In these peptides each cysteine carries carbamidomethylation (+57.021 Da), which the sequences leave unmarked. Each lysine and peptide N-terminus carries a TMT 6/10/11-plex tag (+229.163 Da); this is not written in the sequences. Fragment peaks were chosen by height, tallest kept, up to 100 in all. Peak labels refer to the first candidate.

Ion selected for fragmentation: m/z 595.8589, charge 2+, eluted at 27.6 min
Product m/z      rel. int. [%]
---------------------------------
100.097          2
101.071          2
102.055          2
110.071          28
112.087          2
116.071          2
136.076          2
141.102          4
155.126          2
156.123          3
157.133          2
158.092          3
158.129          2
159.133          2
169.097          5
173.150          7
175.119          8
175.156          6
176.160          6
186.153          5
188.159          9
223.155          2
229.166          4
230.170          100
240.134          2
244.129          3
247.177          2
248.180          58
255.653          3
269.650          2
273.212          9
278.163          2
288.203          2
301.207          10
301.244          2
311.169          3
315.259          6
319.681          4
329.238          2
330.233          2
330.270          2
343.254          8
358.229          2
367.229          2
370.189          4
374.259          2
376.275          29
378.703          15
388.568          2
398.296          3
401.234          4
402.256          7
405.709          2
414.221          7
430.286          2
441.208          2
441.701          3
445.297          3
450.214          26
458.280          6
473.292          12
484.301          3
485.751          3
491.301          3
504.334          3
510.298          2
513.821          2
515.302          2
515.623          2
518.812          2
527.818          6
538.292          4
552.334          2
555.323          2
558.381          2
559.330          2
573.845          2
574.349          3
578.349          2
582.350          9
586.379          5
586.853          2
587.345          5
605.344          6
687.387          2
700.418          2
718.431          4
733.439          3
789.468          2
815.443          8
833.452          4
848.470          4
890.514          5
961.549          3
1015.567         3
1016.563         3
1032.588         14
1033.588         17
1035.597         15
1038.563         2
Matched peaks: 376.275 is y1 | 491.301 is y2 | 605.344 is y3 | 718.431 is y4 | 789.468 is y5 | 890.514 is y6 | 301.207 is b1 | 402.256 is b2 | 473.292 is b3 | 586.379 is b4 | 700.418 is b5 | 815.443 is b6 | 273.212 is a1 | 374.259 is a2 | 445.297 is a3 | 558.381 is a4 | 586.853 is parent-18^2 | 587.345 is parent-17^2 | 230.170 is intact tag
Assignment: ATAINDK (99%)
Elemental formula: C46[13C]8H93N11[15N]2O16
Calculated monoisotopic mass: 1189.7072 Da
Mass error: -3.3 ppm
Matched intensity: 35%
Backbone bonds with an ion: 6 of 6
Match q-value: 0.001
Species: Oreochromis niloticus
Neutral mass: 1189.703 Da
Residues the ladder does not order: none

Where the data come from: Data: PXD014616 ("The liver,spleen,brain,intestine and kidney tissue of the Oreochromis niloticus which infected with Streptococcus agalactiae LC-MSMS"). Source organism: Oreochromis niloticus niloticus. Experimental condition: fraction: 10. The peptides come from proteins digested with trypsin. Data were collected with HCD fragmentation on Q Exactive.